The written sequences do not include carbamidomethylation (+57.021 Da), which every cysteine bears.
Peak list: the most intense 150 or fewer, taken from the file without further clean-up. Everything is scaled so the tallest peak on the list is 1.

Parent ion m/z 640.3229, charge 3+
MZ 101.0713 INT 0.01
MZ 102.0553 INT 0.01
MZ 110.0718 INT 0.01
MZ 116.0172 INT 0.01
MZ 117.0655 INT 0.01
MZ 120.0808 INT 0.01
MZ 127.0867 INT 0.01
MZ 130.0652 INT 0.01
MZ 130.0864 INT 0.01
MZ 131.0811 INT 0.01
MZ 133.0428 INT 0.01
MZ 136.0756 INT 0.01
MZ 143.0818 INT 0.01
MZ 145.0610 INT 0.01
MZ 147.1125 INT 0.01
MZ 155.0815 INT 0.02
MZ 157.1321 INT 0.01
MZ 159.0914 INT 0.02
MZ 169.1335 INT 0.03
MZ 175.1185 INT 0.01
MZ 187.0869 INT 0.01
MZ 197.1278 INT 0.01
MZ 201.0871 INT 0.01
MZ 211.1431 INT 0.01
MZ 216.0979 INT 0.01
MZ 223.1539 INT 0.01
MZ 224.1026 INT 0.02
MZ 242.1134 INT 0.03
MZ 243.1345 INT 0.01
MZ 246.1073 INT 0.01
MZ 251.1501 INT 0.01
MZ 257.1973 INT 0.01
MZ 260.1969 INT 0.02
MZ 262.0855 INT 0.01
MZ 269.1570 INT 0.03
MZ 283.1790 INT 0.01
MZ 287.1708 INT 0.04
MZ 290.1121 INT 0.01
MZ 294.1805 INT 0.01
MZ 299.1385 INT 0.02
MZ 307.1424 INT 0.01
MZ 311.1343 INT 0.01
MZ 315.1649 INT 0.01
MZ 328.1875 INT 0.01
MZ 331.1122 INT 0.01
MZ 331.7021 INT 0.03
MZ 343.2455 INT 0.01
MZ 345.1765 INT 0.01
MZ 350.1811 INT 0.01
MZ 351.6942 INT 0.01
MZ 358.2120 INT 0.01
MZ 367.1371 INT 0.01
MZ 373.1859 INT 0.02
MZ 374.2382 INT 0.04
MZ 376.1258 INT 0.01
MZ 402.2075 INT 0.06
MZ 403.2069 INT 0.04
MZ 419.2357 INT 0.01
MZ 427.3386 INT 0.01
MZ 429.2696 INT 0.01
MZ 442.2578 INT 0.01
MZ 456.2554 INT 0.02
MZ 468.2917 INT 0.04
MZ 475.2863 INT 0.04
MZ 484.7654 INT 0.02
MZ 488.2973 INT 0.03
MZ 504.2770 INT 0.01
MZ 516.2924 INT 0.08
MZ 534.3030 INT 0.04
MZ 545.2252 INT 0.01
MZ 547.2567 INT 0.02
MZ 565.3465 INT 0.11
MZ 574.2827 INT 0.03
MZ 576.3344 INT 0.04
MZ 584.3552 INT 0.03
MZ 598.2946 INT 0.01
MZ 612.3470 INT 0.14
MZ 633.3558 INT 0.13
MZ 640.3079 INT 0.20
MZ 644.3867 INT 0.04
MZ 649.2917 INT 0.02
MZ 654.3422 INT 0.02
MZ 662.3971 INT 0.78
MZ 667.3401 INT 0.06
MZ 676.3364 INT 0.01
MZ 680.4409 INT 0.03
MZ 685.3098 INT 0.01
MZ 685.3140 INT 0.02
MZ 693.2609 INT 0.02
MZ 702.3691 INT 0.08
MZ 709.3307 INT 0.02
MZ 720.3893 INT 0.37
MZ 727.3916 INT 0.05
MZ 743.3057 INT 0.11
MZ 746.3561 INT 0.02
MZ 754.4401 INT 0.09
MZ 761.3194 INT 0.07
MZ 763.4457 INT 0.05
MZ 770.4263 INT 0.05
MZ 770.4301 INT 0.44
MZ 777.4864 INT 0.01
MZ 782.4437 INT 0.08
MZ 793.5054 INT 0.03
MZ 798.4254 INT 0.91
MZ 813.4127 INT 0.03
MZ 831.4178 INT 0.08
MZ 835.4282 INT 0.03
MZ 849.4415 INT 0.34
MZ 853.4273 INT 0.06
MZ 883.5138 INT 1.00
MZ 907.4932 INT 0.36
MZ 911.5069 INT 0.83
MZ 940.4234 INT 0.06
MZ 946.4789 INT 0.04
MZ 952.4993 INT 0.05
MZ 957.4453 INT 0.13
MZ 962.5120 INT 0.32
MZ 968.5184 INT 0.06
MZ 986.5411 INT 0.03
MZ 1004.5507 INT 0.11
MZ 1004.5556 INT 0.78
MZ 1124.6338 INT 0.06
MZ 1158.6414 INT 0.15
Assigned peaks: 102.0553 imm(E), 117.0655 a2, 130.0864 y1-17, 133.0428 imm(C(cam)), 145.0610 b2, 147.1125 y1, 260.1969 y2, 287.1708 a4, 315.1649 b4, 351.6942 y7-18^2, 374.2382 y3, 376.1258 internal-NTC, 475.2863 y4, 576.3344 y5, 633.3558 y6, 702.3691 y7-18, 720.3893 y7, 743.3057 b8-18, 761.3194 b8, 831.4178 y8-18, 849.4415 y8, 940.4234 b10-17, 957.4453 b10, 962.5120 y9, 1158.6414 y11
Proposed peptide: GSGIANTCPVLESGTTNLK
Match confidence: 99%
Runners-up: -
Error: +0.1 ppm; Explained intensity: 22%; Bond coverage: 12 of 18; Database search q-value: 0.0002; Stretches of unproven order: G1-S2, G3-I4, A5-C8, P9-V10
Looks chimeric with: ASSRPLWLPGSTPPAHLK, charge 3, m/z 639.02; its peaks: 246.1073 b3, 402.2075 b4, 468.2917 y4, 565.3465 y5, 612.3470 b6, 662.3971 y6, 763.4457 y7, 798.4254 b7, 907.4932 y9, 911.5069 b8, 1004.5507 y10

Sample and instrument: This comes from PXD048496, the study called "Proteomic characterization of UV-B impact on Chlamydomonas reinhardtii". The sample comes from Chlamydomonas reinhardtii. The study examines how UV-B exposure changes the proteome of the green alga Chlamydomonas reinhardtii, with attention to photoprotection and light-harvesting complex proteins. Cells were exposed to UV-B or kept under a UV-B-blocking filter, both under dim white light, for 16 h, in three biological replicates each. Experimental condition: material: cells, membrane-enriched pellet; treatment: UV-B; time: 16 h; medium: High Salt Medium. Proteins were digested with trypsin. The mass spectrometer used for acquisition was Q Exactive HF.